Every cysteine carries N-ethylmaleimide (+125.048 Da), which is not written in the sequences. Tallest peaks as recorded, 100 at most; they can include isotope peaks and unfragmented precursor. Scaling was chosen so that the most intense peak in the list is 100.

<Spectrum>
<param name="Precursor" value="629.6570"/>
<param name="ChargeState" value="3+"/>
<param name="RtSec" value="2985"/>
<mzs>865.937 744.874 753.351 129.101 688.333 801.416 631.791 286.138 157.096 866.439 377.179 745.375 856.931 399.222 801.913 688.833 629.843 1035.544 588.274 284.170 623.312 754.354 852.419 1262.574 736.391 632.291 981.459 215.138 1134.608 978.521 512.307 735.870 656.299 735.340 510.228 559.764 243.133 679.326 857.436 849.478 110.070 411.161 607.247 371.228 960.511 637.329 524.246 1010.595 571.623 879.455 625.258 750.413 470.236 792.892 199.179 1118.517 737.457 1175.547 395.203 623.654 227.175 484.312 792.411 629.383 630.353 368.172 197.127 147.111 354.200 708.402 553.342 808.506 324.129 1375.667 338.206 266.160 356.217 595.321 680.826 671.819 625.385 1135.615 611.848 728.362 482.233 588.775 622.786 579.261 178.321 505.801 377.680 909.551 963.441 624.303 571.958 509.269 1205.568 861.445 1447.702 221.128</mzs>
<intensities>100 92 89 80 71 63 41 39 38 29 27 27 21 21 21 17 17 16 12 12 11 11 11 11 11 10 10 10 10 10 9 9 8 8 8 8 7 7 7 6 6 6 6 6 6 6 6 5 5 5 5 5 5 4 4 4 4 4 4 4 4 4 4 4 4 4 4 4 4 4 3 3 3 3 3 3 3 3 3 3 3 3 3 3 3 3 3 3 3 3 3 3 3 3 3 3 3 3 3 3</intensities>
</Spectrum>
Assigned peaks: 865.937 = y_16^2+ | 744.874 = y_14^2+ | 753.351 = y_7 | 129.101 = a_2 | 688.333 = y_13^2+ | 801.416 = y_15^2+ | 631.791 = y_12^2+ | 286.138 = b_3 | 157.096 = b_2 | 866.439 = y_16^2+ M+1 | 377.179 = y_7^2+ | 745.375 = y_14^2+ M+1 | 856.931 = y_16-H2O^2+ | 399.222 = b_4 | 801.913 = y_15^2+ M+1 | 688.833 = y_13^2+ M+1 | 1035.544 = b_10 | 588.274 = y_11^2+ | 284.170 = y_2 | 754.354 = y_7 M+1 | 852.419 = y_8 | 1262.574 = y_12 | 632.291 = y_12^2+ M+1 | 981.459 = y_9 | 215.138 = int EI-CO | 1134.608 = b_11 | 512.307 = b_5 | 735.870 = y_14-H2O^2+ | 656.299 = y_6 | 735.340 = y_7-H2O | 559.764 = y_10^2+ | 243.133 = int EI | 679.326 = y_13-H2O^2+ | 857.436 = y_16-H2O^2+ M+1 | 110.070 = immonium H | 411.161 = int SGHE | 607.247 = int PGEGEH | 371.228 = a_4 | 470.236 = y_4 | 199.179 = int II-CO | 1118.517 = y_10 | 1175.547 = y_11 | 395.203 = y_3-H2O | 623.654 = precursor-H2O^3+ | 227.175 = int II | 484.312 = a_5 | 792.411 = y_15-H2O^2+ | 368.172 = y_7-H2O^2+ | 197.127 = int VP | 147.111 = y_1 | 324.129 = int GHE | 1375.667 = y_13 | 338.206 = int EII-H2O | 266.160 = y_2-H2O | 356.217 = int EII | 625.385 = b_6 | 1135.615 = b_11 M+1 | 482.233 = y_9-H2O^2+ | 588.775 = y_11^2+ M+1 | 622.786 = y_12-H2O^2+ | 377.680 = y_7^2+ M+1 | 509.269 = b_10-H2O^2+
Candidates:
1. GVEIILSGHEVPGEGEHK (0.99)
PTMs: none
Theoretical neutral mass: 1885.9534 Da
Matched intensity: 86%
Bonds covered: 14 of 17
Observed mass: 1885.949 Da
Probably co-isolated: FTTTAALGVIHK/2 at m/z 629.86, with 553.342 = y_5 | 808.506 = y_8 | 909.551 = y_9 | 1010.595 = y_10

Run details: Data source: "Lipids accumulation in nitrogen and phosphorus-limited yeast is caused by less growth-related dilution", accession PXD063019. Species in the dataset: Yarrowia lipolytica and Rhodotorula toruloides. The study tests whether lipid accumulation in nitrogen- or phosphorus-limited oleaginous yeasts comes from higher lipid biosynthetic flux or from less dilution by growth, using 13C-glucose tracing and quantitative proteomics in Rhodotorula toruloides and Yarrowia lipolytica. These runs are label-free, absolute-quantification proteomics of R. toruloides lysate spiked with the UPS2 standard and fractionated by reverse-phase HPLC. Experimental condition: strain: IFO0880; material: cells; method: label-free data-dependent acquisition, Orbitrap Fusion Lumos. Cleaved with trypsin. Fragmentation method: HCD.